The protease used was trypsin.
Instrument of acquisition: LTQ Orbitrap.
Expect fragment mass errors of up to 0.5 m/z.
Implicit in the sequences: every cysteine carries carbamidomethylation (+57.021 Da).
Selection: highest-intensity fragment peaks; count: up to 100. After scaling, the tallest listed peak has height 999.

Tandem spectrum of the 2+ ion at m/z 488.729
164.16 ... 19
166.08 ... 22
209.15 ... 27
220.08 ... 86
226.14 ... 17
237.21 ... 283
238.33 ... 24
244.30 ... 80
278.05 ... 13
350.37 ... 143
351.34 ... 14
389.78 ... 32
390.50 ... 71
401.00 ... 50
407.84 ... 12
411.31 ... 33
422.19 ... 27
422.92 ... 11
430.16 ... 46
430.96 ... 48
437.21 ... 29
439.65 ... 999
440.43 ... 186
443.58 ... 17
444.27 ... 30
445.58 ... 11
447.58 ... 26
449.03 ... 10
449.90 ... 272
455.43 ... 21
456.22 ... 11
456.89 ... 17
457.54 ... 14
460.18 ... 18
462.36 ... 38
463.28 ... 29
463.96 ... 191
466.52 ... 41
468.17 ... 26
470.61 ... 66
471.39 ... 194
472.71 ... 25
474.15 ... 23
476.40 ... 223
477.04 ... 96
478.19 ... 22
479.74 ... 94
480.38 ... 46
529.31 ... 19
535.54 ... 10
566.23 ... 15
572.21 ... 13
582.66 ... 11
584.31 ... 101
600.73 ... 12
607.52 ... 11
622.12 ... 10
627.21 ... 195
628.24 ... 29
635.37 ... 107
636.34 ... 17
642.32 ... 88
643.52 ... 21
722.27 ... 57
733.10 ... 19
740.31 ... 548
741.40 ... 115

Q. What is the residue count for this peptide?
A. 8 amino acid residues.

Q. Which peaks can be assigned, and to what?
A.
  244.30 y(2) +PK
  411.31 y(3) +S(+79.97)
  627.21 y(5) +SE
  740.31 y(6) +L
  237.21 b(2) +VH
  350.37 b(3) +L
  437.21 b(4) +S
  529.31 y(5)-H3PO4
  642.32 y(6)-H3PO4
  635.37 b(6)-H3PO4
  209.15 a(2)
  439.65 parent-H3PO4++
  479.74 parent-H2O++
  351.34 b(3) 13C
  628.24 y(5) 13C
  636.34 b(6)-H3PO4 13C
  741.40 y(6) 13C

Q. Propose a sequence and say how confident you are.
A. VHLSES(+79.97)PK
Chance of being right: 98%

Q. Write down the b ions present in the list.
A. b2, b3 and b4.